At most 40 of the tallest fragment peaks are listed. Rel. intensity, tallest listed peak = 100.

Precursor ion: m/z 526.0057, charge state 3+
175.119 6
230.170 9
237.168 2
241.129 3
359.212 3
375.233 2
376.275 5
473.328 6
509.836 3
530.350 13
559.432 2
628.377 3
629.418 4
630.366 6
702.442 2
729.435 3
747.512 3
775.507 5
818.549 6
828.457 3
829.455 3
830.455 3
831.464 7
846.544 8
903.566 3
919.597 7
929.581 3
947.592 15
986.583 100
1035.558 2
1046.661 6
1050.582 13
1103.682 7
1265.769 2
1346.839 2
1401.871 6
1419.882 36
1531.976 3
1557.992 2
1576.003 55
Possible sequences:
#1 (+229.16)-K(+229.16)TSATVGPK(+229.16), probability 0.99
Monoisotopic mass: 1574.9964 Da | Precursor neutral mass: 1574.995 Da
Peak identities:
1576.003  precursor
947.592  b5
530.350  y3
230.170  tag ion
846.544  b4
1103.682  b7
919.597  a5
818.549  a4
473.328  y2
1046.661  b6
775.507  b3
376.275  y1
629.418  y4
929.581  b5-18
747.512  a3
237.168  y2^2
559.432  a1

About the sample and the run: The sample derives from Homo sapiens. Sample details: material: esophageal biopsy; multiplexed: Barrett's esophagus, paired adjacent normal and non-Barrett's control biopsies. The protease here was trypsin. Analysis was carried out on Q Exactive HF-X. Fragment peaks have been charge-reduced to 1+ wherever their charge could be determined.